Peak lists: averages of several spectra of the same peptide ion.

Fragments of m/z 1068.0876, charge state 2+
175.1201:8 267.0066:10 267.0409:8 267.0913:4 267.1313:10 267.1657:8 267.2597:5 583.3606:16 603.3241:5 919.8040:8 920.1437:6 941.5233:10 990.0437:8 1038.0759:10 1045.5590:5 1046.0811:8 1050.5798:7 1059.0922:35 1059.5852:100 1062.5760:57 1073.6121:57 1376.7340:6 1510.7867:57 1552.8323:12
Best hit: RLLAEHNLDASAIKGTGVGGR (0.90)
PTMs: none
Formula: C90H155N31O29
Monoisotopic mass: 2134.1607 Da
Intensity explained: 66%
Order taken from the database: L2-E5, H6-D9, A10-K14, G15-G20
Labelled peaks: 175.1201 [y1 +R]; 603.3241 [y7]; 1073.6121 [y12]; 1552.8323 [y16]; 990.0437 [y20++]; 583.3606 [b5]; 1062.5760 [b9]; 1045.5590 [b9-NH3]; 1059.0922 [precursor-H2O++]; 1059.5852 [precursor-NH3++]

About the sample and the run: This sample is of Escherichia coli origin. Fragmentation by HCD.